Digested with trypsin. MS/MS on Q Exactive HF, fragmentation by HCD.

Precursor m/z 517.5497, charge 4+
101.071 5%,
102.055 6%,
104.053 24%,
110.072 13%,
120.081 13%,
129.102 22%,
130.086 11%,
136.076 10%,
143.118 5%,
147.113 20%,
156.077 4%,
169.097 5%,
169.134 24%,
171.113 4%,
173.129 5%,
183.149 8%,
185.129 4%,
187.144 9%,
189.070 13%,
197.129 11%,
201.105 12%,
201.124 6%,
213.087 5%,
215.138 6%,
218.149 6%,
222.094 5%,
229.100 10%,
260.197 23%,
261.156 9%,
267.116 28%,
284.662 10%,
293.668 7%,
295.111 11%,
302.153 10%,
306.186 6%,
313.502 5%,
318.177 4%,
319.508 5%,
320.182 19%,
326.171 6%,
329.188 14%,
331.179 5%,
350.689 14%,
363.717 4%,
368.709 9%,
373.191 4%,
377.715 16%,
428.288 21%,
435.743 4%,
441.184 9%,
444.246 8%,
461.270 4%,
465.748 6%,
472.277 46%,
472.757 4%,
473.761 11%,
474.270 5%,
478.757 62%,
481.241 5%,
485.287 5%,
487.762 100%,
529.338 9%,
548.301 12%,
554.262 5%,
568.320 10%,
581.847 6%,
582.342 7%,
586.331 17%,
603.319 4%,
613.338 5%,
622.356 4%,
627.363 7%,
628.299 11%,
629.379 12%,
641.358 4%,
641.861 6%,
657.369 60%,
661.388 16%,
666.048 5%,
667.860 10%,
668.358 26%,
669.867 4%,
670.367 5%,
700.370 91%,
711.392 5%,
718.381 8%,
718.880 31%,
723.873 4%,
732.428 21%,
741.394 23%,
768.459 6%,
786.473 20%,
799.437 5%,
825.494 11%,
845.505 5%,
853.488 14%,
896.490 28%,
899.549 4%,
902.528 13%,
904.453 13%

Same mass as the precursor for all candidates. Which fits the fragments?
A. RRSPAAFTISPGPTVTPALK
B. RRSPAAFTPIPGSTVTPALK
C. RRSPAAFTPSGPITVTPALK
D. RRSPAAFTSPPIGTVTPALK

The answer is RRSPAAFTSPPIGTVTPALK, option D. Matched ions (b and y): 7 for A, 7 for B, 7 for C and 10 for D.

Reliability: very high, 99%
Ions assigned:
120.081,imm. F
129.102,y1-H2O
130.086,y1-NH3
147.113,y1
260.197,y2
428.288,y4
444.246,b8++
478.757,b9-H2O++
487.762,b9++
529.338,y5
581.847,y12-H2O++
582.342,y12-NH3++
641.358,b12++
641.861,b12++ iso1
669.867,b13++
670.367,b13++ iso1
711.392,b14-H2O++
768.459,y8-H2O
786.473,y8
899.549,y9
Probably co-isolated: SRLQTAPVPMPDLK, 3+, precursor 518.29. Ions: y4 472.277, b5 586.331, y5 603.319, b6 657.369, y6 700.370, y7 799.437, b8 853.488, y8 896.490